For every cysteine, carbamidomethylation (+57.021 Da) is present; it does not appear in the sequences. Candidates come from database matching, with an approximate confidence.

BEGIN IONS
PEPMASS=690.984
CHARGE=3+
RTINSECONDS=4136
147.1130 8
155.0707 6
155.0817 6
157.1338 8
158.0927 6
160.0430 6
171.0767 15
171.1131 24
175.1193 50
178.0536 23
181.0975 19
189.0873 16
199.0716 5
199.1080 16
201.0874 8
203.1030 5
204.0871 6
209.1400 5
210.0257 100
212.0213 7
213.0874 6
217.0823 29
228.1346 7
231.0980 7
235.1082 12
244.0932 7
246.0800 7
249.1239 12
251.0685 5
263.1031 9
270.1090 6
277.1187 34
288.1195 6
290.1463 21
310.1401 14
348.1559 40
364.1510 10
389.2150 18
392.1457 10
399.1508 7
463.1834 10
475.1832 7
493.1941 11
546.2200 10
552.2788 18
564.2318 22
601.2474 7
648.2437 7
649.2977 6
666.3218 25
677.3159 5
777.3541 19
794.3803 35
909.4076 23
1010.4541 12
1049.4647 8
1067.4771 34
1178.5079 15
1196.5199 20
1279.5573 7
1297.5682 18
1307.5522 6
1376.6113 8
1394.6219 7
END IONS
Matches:
#1 TDFEAIPTEGTDQNYVDR, probability 99%
PTMs: none
Molecular formula: C88H131N23O35
Bond coverage: 16 of 17
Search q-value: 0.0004
Observed mass: 2069.930 Da
Stretches of unproven order: T1-D2
Peak identities:
* 175.1193 = y1
* 290.1463 = y2
* 389.2150 = y3
* 552.2788 = y4
* 666.3218 = y5
* 794.3803 = y6
* 909.4076 = y7
* 1010.4541 = y8
* 1067.4771 = y9
* 1196.5199 = y10
* 1297.5682 = y11
* 1394.6219 = y12
* 217.0823 = b2
* 364.1510 = b3
* 493.1941 = b4
* 564.2318 = b5
* 677.3159 = b6
* 158.0927 = y1-NH3
* 777.3541 = y6-NH3
* 1049.4647 = y9-H2O
* 1178.5079 = y10-H2O
* 1279.5573 = y11-H2O
* 1376.6113 = y12-H2O
* 199.0716 = b2-H2O
* 475.1832 = b4-H2O
* 546.2200 = b5-H2O
* 189.0873 = a2
* 171.1131 = int(PT-CO)
* 181.0975 = int(PT-H2O)
* 199.1080 = int(PT)
* 201.0874 = int(EA)
* 203.1030 = int(TE-CO)
* 213.0874 = int(TE-H2O)
* 231.0980 = int(TE)
* 235.1082 = int(DF-CO)
* 244.0932 = int(DQ)
* 249.1239 = int(FE-CO)
* 263.1031 = int(DF)
* 270.1090 = int(TEG-H2O)
* 277.1187 = int(FE)
* 288.1195 = int(TEG)
* 348.1559 = int(FEA)
* 392.1457 = int(DFE)
* 463.1834 = int(DFEA)
* 601.2474 = int(PTEGTD)

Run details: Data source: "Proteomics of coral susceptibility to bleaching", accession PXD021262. Sample details: organism: Montipora capitata; material: coral tissue and skeletal matrix. Protease: trypsin. These are HCD spectra acquired on Q Exactive.